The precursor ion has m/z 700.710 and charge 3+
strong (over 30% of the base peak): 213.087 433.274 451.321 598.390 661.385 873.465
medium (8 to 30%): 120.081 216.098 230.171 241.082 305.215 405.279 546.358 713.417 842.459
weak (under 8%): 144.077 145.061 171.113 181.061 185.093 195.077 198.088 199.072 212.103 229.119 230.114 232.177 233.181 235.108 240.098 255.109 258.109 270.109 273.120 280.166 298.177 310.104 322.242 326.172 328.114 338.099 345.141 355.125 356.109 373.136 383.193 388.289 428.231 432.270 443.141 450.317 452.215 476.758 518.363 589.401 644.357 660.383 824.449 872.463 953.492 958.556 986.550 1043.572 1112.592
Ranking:
- [TMTpro]-QIDPDLGSQEDFK[TMTpro]: 0.99
Modified residues: a TMTpro tag on the N-terminus and a TMTpro tag on K13 | Chemical formula: C80[13C]14H148N18[15N]4O31 | Calculated monoisotopic mass: 2099.1032 Da | Backbone bonds with an ion: 10 of 12 | Species: Rattus norvegicus | Precursor neutral mass: 2099.108 Da | Order taken from the database: P4-D5, S8-Q9
Fragment annotation:
y1: 451.321
y2: 598.390
y3: 713.417
y4: 842.459
b1: 433.274
b2: 546.358
b3: 661.385
b5: 873.465
b6: 986.550
b7: 1043.572
y4-H2O: 824.449
y5-NH3: 953.492
y5-H2O^2+: 476.758
b3-NH3: 644.357
b8-H2O: 1112.592
a1: 405.279
a2: 518.363
a6: 958.556
internal-GS: 145.061
internal-LG: 171.113
internal-DP-CO: 185.093
internal-SQ-H2O: 198.088
internal-DP: 213.087
internal-SQ: 216.098
internal-ID: 229.119
internal-QE-CO: 230.114
internal-QE-H2O: 240.098
internal-GSQ-H2O: 255.109
internal-QE: 258.109
internal-GSQ: 273.120
internal-IDP: 326.172
internal-DPD: 328.114
internal-SQE: 345.141
internal-QED-H2O: 355.125
internal-QED: 373.136
internal-PDLG: 383.193
immonium F: 120.081
cleaved tag: 305.215

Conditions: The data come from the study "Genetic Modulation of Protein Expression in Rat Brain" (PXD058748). This one is from Rattus norvegicus. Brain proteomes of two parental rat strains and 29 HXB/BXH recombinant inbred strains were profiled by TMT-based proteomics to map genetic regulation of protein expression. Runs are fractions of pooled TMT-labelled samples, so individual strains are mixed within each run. Recorded for this sample: material: whole brain. Peptides were produced with trypsin as the protease. The mass spectrometer used was Orbitrap Fusion, with HCD as the fragmentation method.